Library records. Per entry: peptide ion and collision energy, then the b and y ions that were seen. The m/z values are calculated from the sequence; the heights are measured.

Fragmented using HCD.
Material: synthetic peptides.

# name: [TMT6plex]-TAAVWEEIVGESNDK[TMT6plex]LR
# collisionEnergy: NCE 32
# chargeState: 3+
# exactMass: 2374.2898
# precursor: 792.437
1730.844[10.0] b14
1617.865[4.0] y12
1488.822[5.0] y11
1414.742[7.0] b11
1359.779[6.0] y10
1285.699[3.0] b10
1246.695[31.0] y9
1228.677[12.0] b9
1147.627[57.0] y8
1129.609[24.0] b8
1101.096[23.0] b16^2
1090.605[10.0] y7
1044.554[7.0] b15^2
1023.047[16.0] y16^2
1016.525[65.0] b7
987.528[12.0] y15^2
961.563[16.0] y6
952.010[14.0] y14^2
902.476[23.0] y13^2
887.482[31.0] b6
874.531[4.0] y5
809.436[8.0] y12^2
758.440[41.0] b5
744.915[18.0] y11^2
680.393[27.0] y10^2
645.461[14.0] y3
623.851[20.0] y9^2
574.317[18.0] y8^2
572.361[77.0] b4
545.806[4.0] y7^2
481.285[38.0] y6^2
473.292[27.0] b3
437.769[3.0] y5^2
402.255[18.0] b2
380.748[5.0] y4^2
331.218[24.0] b1
323.234[100.0] y3^2
288.203[5.0] y2
175.119[29.0] y1

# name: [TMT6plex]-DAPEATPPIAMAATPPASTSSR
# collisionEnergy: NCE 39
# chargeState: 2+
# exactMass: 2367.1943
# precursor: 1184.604
1952.975[4.0] y20
1726.879[3.0] y18
1655.842[5.0] y17
1566.803[1.0] b14
1554.794[51.0] y16
1465.756[3.0] b13
1457.742[14.0] y15
1394.719[2.0] b12
1360.689[4.0] y14
1323.682[2.0] b11
1247.605[16.0] y13
1192.641[5.0] b10
1176.568[11.0] y12
1121.604[4.0] b9
1045.527[14.0] y11
974.490[14.0] y10
911.467[3.0] b7
903.453[14.0] y9
814.414[59.0] b6
802.405[73.0] y8
777.901[13.0] y16^2
713.367[71.0] b5
705.353[9.0] y7
642.330[64.0] b4
608.300[1.0] y6
537.263[7.0] y5
513.287[9.0] b3
450.231[4.0] y4
416.234[83.0] b2
349.183[4.0] y3
345.197[100.0] b1
262.151[2.0] y2
175.119[9.0] y1

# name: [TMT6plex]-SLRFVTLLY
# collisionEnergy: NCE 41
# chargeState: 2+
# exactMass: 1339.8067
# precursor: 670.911
1159.740[3.0] b8
1046.656[40.3] b7
1024.619[11.9] y8
933.572[62.7] b6
911.535[4.5] y7
832.524[14.9] b5
733.456[10.4] b4
586.387[16.4] b3
580.374[25.4] b8^2
523.832[73.1] b7^2
467.290[100.0] b6^2
430.286[23.9] b2
416.766[25.4] b5^2
367.232[19.4] b4^2
317.202[22.4] b1
295.165[26.9] y2
182.081[35.8] y1

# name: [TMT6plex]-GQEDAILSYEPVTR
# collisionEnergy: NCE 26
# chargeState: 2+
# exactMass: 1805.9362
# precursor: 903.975
1335.663[66.7] b10
1148.631[66.7] y10
843.441[33.3] b6
659.320[100.0] b4
472.288[100.0] y4

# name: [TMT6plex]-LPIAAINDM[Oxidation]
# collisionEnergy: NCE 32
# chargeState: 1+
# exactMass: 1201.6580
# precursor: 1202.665
1037.619[35.0] b8
922.592[19.0] b7
860.418[13.0] y8
808.549[53.0] b6
695.465[99.0] b5
650.281[2.0] y6
624.428[76.0] b4
579.244[3.0] y5
553.391[49.0] b3
508.207[4.0] y4
440.307[14.0] b2
395.123[6.0] y3
343.254[100.0] b1
281.080[4.0] y2
166.053[1.0] y1

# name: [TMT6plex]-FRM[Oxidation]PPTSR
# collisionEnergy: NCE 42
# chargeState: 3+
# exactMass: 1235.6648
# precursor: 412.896
557.304[61.0] y5
533.340[3.0] b2
460.251[79.0] y4
377.239[35.0] b1
363.199[17.0] y3
340.691[5.0] b3^2
279.156[17.0] y5^2
267.173[100.0] b2^2
262.151[15.0] y2
230.629[7.0] y4^2
175.119[49.0] y1

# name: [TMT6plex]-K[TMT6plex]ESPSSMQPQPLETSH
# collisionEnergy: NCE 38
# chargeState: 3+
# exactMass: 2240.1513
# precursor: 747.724
1333.719[9.0] b8
1205.660[8.0] b7
1074.620[7.0] b6
987.588[3.0] b5
908.447[5.0] y8
803.503[8.0] b3
779.919[11.0] b10^2
716.471[7.0] b2
715.889[5.0] b9^2
683.336[25.0] y6
667.363[83.0] b8^2
603.334[37.0] b7^2
587.428[11.0] b1
586.283[3.0] y5
537.813[54.0] b6^2
494.297[19.0] b5^2
473.199[11.0] y4
402.255[13.0] b3^2
358.739[14.0] b2^2
344.156[19.0] y3
294.218[2.0] b1^2
243.109[40.0] y2
156.077[100.0] y1

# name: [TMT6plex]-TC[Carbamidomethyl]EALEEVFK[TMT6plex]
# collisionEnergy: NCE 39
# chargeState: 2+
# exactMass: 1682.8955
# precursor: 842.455
1353.692[7.0] y9
1308.634[5.0] b9
1193.661[5.0] y8
1161.566[23.0] b8
1062.497[58.0] b7
993.582[14.0] y6
933.455[52.0] b6
880.498[25.0] y5
804.412[50.0] b5
751.455[35.0] y4
691.328[77.0] b4
622.413[42.0] y3
620.291[79.0] b3
523.344[89.0] y2
491.249[31.0] b2
376.276[100.0] y1
331.218[49.0] b1

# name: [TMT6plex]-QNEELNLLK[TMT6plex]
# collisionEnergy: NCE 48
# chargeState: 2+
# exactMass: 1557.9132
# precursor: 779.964
1070.568[2.0] b7
957.484[32.0] b6
843.441[25.0] b5
829.571[3.0] y5
730.357[88.0] b4
716.487[10.0] y4
602.444[11.0] y3
601.314[70.0] b3
489.360[36.0] y2
472.272[60.0] b2
376.276[93.0] y1
358.229[100.0] b1

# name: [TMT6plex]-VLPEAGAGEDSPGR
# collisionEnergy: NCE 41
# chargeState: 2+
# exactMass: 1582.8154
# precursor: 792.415
1255.591[15.0] y13
1168.605[7.0] b10
1142.507[39.0] y12
1053.578[2.0] b9
1045.454[5.0] y11
924.535[2.0] b8
916.412[18.0] y10
867.514[4.0] b7
845.375[7.0] y9
796.477[6.0] b6
788.353[2.0] y8
739.455[4.0] b5
717.316[4.0] y7
668.418[11.0] b4
660.295[1.0] y6
531.252[11.0] y5
442.323[45.0] b2
416.225[100.0] y4
329.239[98.0] b1
329.193[21.0] y3
232.140[2.0] y2
175.119[16.0] y1

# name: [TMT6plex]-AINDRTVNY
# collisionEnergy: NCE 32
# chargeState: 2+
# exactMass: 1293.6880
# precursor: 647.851
999.578[7.4] b7
994.495[48.1] y8
881.411[33.3] y7
767.368[7.4] y6
652.341[100.0] y5
643.361[96.3] b4
557.314[62.9] b8^2
528.334[22.2] b3
500.293[18.5] b7^2
450.759[18.5] b6^2
414.291[25.9] b2
400.235[33.3] b5^2
301.207[40.7] b1
296.124[22.2] y2
182.081[11.1] y1

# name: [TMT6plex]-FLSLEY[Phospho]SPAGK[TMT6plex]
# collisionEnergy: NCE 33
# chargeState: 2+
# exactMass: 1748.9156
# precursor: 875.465
1374.654[21.0] b10
1373.692[21.0] y10
1317.633[13.0] b9
1260.607[39.0] y9
1173.575[23.0] y8
1149.543[23.0] b7
1062.511[21.0] b6
1060.491[21.0] y7
931.449[38.0] y6
819.481[52.0] b5
690.439[37.0] b4
688.419[49.0] y5
601.387[92.0] y4
577.355[66.0] b3
504.334[8.0] y3
490.323[87.0] b2
433.297[68.0] y2
377.239[100.0] b1
376.276[54.0] y1

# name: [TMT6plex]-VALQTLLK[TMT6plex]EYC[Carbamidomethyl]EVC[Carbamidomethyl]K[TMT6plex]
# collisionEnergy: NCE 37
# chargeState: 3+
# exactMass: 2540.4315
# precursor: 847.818
1799.980[3.0] y10
1686.896[8.0] y9
1573.812[14.0] y8
1454.935[4.0] b9
1325.892[4.0] b8
1216.554[47.0] y7
1107.107[91.0] y14^2
1087.511[52.0] y6
1083.589[13.0] b14^2
1071.589[35.0] y13^2
1015.047[39.0] y12^2
1003.573[22.0] b13^2
968.634[33.0] b7
954.039[51.0] b12^2
951.017[40.0] y11^2
924.448[50.0] y5
900.494[24.0] y10^2
889.518[22.0] b11^2
855.550[38.0] b6
843.952[33.0] y9^2
809.503[25.0] b10^2
787.410[38.0] y8^2
764.417[28.0] y4
742.466[41.0] b5
727.971[73.0] b9^2
663.450[53.0] b8^2
641.418[48.0] b4
635.375[41.0] y3
536.306[68.0] y2
513.360[61.0] b3
462.728[1.0] y5^2
400.276[85.0] b2
376.276[44.0] y1
329.239[100.0] b1

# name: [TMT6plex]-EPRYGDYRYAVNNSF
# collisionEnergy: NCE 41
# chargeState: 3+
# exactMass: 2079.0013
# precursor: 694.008
1468.649[2.0] y12
1133.537[11.0] y9
1110.542[2.0] b7
947.478[10.0] b6
861.405[7.0] y14^2
857.431[4.0] b12^2
800.409[2.0] b11^2
750.875[2.0] b10^2
715.357[2.0] b9^2
651.310[1.0] y6
633.825[4.0] b8^2
555.775[9.0] b7^2
474.243[65.0] b6^2
456.266[4.0] b2
416.729[2.0] b5^2
359.213[100.0] b1
306.687[19.0] b3^2
253.118[18.0] y2
166.086[42.0] y1